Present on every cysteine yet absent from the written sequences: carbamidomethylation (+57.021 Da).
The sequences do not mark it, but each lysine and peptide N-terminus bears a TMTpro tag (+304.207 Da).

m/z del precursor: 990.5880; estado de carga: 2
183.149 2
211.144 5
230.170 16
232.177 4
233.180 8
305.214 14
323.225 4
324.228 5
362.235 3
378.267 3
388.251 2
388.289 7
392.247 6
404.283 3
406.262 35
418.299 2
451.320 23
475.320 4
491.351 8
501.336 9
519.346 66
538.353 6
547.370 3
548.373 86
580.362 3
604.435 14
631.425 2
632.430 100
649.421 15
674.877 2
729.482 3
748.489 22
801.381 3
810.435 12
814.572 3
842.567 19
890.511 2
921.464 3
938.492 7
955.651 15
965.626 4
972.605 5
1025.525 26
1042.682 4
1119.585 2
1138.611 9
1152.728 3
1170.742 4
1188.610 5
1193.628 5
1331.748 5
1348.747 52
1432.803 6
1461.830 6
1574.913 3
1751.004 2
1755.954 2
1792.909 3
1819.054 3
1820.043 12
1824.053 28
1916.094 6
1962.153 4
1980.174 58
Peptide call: TIIPLISQ(deam)CTPK 0.35
Neutral mass: 1979.161 Da
Fragment ions: b3 = 632.430; y2 = 548.373; b2 = 519.346; prec = 1980.174; y9 = 1348.747; b1 = 406.262; y6 = 1025.525; y1 = 451.320; b5 = 842.567; y3 = 649.421; b6 = 955.651; a3 = 604.435; intact tag = 305.214; b2-H2O = 501.336; y7 = 1138.611; a2 = 491.351; y5 = 938.492; y10 = 1461.830; b10 = 1432.803; IP internal = 211.144; IIP internal = 324.228; b9 = 1331.748; b7 = 1042.682; b4 = 729.482; y11 = 1574.913; a1 = 378.267; a5 = 814.572; y5-NH3 = 921.464; IP-CO internal = 183.149; y9 2+ = 674.877

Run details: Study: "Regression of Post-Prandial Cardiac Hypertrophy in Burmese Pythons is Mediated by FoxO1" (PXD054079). Taxon: Python bivittatus. Sample conditions: material: heart ventricle tissue; mixed: pooled feeding timepoints (TMT multiplex). The protease used was trypsin. Measurements were performed with Q Exactive HF-X as the instrument. Where isotope peaks gave a fragment's charge, it was converted to its singly charged m/z.